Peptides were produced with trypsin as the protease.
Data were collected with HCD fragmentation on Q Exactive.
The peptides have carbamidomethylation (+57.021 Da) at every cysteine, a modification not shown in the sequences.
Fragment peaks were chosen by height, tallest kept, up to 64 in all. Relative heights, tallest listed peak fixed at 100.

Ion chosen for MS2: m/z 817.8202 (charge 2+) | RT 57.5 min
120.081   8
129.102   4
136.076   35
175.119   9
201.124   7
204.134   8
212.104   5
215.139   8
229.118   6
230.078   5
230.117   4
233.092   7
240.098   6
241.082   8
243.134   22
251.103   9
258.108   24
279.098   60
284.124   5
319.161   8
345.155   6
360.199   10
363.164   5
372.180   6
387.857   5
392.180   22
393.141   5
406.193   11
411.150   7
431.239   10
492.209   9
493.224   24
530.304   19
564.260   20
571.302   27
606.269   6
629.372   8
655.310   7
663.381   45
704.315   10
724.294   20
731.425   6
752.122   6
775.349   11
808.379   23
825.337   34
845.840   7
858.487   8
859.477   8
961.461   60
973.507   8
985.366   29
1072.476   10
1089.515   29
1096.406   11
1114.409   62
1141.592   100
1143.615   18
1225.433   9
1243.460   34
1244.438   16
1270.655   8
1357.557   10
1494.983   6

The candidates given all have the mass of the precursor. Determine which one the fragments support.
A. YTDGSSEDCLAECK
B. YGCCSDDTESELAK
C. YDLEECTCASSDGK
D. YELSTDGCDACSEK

C; YDLEECTCASSDGK. Matching b and y ions: 0 for A, 0 for B, 12 for C and 2 for D.

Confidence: 0.99
Identified fragments: 129.10 is y1-H2O, 136.08 is immonium Y, 204.13 is y2, 251.10 is a2, 279.10 is b2, 319.16 is y3, 392.18 is b3, 406.19 is y4, 493.22 is y5, 564.26 is y6, 724.29 is y7, 825.34 is y8, 985.37 is y9, 1096.41 is y10-H2O, 1114.41 is y10, 1225.43 is y11-H2O, 1243.46 is y11
Apparently also in the isolation window: FSQEPADQTVVAGQR (2+), giving 175.12 is y1, 360.20 is y3, 363.16 is b3, 431.24 is y4, 492.21 is b4, 530.30 is y5, 629.37 is y6, 973.51 is y9, 1141.59 is y11